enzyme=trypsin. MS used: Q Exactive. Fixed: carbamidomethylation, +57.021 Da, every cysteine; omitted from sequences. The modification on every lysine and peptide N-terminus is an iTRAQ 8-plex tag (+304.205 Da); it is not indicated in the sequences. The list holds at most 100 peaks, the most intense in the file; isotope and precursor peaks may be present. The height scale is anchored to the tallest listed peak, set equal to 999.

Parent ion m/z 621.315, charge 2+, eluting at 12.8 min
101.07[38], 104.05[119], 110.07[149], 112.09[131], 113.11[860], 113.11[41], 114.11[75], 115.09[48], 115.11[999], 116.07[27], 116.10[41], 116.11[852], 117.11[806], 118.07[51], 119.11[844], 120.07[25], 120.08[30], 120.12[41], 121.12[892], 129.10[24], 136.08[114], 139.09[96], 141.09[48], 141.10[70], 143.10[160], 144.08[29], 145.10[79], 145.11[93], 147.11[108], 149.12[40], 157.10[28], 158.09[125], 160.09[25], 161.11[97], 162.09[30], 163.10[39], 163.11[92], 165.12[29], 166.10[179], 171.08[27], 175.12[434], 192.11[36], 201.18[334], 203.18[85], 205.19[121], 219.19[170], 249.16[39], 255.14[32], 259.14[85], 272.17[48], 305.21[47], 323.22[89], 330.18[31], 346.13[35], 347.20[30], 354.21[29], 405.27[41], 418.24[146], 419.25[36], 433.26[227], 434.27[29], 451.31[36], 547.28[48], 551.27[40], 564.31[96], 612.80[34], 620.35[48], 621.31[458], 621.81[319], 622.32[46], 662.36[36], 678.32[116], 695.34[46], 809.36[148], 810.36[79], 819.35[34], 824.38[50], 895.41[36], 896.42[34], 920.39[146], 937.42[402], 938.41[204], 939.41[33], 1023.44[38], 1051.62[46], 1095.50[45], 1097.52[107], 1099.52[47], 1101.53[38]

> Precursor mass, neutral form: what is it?
It comes to 1240.615 Da, via (m/z − 1.00728) × 2.

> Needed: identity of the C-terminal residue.
Arginine, R.

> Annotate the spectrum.
101.07 = imm(Q), 104.05 = imm(M), 112.09 = imm(R-NH3), 113.11 = reporter, 113.11 = reporter, 114.11 = reporter, 115.11 = reporter, 116.10 = reporter, 116.11 = reporter, 117.11 = reporter, 119.11 = reporter, 120.12 = reporter, 121.12 = reporter, 158.09 = y1-NH3+, 175.12 = y1+, 259.14 = y2-NH3+, 305.21 = tag ion, 330.18 = y3-NH3+, 347.20 = y3+, 405.27 = a1+, 418.24 = y4+, 433.26 = b1+, 434.27 = b1+ isotope, 547.28 = y5+, 564.31 = b2+, 612.80 = precursor-NH3++, 621.31 = precursor++, 621.81 = precursor++ isotope, 622.32 = precursor++ 2nd isotope, 678.32 = y6+, 695.34 = b3+, 809.36 = y7+, 810.36 = y7+ isotope, 824.38 = b4+, 895.41 = b5+

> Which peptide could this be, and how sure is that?
1. QMMEAATR [0.99]

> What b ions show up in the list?
b1, b2, b3, b4 and b5.